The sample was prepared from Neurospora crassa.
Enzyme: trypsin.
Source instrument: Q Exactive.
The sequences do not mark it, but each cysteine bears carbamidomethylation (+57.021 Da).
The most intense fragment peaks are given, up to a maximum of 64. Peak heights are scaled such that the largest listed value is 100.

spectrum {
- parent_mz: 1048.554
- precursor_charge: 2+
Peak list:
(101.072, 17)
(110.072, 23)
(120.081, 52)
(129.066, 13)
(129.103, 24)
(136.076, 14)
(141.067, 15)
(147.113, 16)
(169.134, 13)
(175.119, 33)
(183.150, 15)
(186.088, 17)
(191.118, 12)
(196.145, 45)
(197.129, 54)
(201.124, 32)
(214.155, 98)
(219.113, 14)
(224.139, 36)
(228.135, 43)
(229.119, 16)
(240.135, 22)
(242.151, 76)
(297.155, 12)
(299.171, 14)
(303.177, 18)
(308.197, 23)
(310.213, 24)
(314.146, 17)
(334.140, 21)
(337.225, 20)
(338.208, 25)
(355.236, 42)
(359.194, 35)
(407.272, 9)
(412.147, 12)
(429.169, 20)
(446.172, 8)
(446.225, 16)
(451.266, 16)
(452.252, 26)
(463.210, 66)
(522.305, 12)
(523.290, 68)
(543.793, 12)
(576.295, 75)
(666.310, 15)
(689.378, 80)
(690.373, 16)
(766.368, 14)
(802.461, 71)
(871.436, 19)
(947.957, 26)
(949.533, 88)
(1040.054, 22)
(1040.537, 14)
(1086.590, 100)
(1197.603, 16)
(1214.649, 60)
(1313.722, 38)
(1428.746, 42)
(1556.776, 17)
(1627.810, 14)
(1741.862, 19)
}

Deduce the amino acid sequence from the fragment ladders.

Precursor record: m/z 1048.554 | charge 2+ | neutral mass 2095.093 Da.

For the y series, read from the C-terminus and start from water plus a proton (19.018):
y1 175.119: +156.101 = R
y2 303.177: +128.058 = Q
y3 463.210: +160.033 = C(+57.02)
y4 576.295: +113.085 = L/I
y5 689.378: +113.083 = L/I
y6 802.461: +113.083 = L/I
y7 949.533: +147.072 = F
y8 1086.590: +137.057 = H
y9 1214.649: +128.059 = Q
y10 1313.722: +99.073 = V
y11 1428.746: +115.024 = D
Difference between MH+ and the last y ion: 667.35 = an unread stretch

b ladder, starting at 1.007 for a proton, read from the N-terminus:
b2 242.151: +241.144 = tentatively L/I + Q, order unknown
b3 355.236: +113.085 = L/I

From b 355.236, y 1428.746 and the neutral mass: 313.13 = an unread stretch

The steps fix <gap 241.144>L<gap 313.13>DVQHFLLLCQR, where a mass stands for residues that they leave open. L = Leu or Ile.

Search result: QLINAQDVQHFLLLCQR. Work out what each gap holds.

241.144 = QL (calculated 241.143)
313.13 = NAQ (calculated 313.139)
Its calculated mass is 2095.100 Da, and the precursor gives 2095.093.

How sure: 99%
Fragment matches: y1 = 175.119, y2 = 303.177, y3 = 463.210, y4 = 576.295, y5 = 689.378, y6 = 802.461, y7 = 949.533, y8 = 1086.590, y8++ = 543.793, y9 = 1214.649, y10 = 1313.722, y11 = 1428.746, y14 = 1741.862, y14++ = 871.436, b2 = 242.151, b3 = 355.236, b2-H2O = 224.139, b3-H2O = 337.225, b3-NH3 = 338.208, b4-H2O = 451.266, b4-NH3 = 452.252, b5-H2O = 522.305, b5-NH3 = 523.290, b7-NH3 = 766.368, a1 = 101.072, a2 = 214.155, prec-NH3++ = 1040.054, NA internal = 186.088, IN internal = 228.135, INA internal = 299.171, NAQ internal = 314.146, H immonium = 110.072, F immonium = 120.081